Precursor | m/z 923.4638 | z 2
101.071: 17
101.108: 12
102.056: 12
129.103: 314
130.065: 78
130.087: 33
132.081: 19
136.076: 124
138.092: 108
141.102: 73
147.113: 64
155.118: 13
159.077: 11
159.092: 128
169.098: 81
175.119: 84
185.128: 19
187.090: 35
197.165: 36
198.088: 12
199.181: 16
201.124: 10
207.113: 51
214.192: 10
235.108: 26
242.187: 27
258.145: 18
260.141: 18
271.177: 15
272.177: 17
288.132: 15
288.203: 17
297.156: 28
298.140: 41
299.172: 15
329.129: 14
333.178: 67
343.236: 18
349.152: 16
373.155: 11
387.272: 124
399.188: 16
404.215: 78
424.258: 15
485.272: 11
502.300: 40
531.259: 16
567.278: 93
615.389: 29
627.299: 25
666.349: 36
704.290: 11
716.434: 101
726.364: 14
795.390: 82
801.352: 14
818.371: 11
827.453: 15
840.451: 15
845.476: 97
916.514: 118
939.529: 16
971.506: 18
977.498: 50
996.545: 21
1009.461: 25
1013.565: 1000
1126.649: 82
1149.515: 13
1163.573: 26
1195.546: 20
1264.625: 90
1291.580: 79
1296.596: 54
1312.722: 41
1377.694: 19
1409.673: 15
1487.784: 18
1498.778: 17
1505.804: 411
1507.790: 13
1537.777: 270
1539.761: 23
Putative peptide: LIQSLPNNMDDMSVLR
How sure: 90%
Molecular formula: C77H132N22O26S2
Monoisotopic mass: 1844.9125 Da
Error: +0.3 ppm
Explained intensity: 8%
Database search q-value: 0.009
From protein: Citrate synthase 1 (citA, P39119)
Taxon: Bacillus subtilis
Fragment matches:
175.12  y1
288.20  y2
387.27  y3
1291.58  y11
271.18  y2-NH3
818.37  y7-NH3
424.26  b4-H2O
199.18  a2
101.07  imm Q

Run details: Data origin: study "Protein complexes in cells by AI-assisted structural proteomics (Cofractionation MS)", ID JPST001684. The sample analysed here came from Bacillus subtilis subsp. subtilis str. 168. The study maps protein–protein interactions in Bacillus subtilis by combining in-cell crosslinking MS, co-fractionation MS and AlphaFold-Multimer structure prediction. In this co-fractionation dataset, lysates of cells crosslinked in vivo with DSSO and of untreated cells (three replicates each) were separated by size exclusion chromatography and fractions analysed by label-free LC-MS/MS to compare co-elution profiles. Recorded for this sample: strain: 168. Protein digestion was performed with trypsin. MS/MS acquired on Q Exactive.